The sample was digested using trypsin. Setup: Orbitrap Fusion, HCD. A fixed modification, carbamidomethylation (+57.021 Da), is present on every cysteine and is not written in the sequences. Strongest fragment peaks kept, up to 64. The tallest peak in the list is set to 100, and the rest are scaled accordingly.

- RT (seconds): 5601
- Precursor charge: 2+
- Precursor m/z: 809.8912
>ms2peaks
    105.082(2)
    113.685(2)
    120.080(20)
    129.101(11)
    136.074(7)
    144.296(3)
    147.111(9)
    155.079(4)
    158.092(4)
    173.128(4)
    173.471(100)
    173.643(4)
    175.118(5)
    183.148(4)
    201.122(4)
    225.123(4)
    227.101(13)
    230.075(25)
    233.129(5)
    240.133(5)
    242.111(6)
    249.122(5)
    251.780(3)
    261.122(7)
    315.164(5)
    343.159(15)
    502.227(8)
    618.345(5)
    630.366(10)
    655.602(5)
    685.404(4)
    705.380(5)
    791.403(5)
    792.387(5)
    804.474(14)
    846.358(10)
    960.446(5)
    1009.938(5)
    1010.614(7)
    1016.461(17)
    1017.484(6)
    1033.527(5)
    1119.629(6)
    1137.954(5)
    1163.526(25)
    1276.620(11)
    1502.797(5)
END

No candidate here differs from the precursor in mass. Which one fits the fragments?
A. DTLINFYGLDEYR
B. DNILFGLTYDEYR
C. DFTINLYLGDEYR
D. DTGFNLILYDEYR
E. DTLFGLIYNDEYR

B.

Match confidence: high, 99%
Ion assignments:
- 120.080: imm. F
- 136.074: imm. Y
- 158.092: y1-NH3
- 175.118: y1
- 230.075: b2
- 315.164: a3
- 343.159: b3
- 846.358: y6
- 1016.461: y8
- 1163.526: y9
- 1276.620: y10